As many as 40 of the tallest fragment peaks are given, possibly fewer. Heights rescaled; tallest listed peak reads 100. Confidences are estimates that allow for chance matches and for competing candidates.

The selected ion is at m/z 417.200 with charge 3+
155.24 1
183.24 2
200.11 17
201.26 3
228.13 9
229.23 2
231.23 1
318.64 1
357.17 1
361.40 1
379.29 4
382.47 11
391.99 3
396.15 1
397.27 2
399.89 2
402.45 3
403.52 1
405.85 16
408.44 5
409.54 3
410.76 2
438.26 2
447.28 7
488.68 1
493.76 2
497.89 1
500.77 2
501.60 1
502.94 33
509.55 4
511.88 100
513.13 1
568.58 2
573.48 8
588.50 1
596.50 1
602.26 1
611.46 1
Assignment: NIEEKSGMEGR
Probability correct: 0.99
Mods: none
Monoisotopic mass: 1248.5769 Da
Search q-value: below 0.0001
Protein: Troponin I, fast skeletal muscle (Tnni2, P13412)
Taxon: Mus musculus
Observed mass: 1248.578 Da
Residues the ladder does not order: K5-R11
Ion assignments:
382.47	y(7)++
447.28	y(8)++
511.88	y(9)++
568.58	y(10)++
228.13	b(2)
438.26	y(8)-H2O++
502.94	y(9)-H2O++
200.11	a(2)

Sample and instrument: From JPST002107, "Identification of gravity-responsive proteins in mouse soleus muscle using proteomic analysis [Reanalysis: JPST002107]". Source species: Mus musculus. Protease used: trypsin. MS/MS acquired on LTQ Orbitrap Elite. MS2 resolution: low (0.5 m/z tolerance).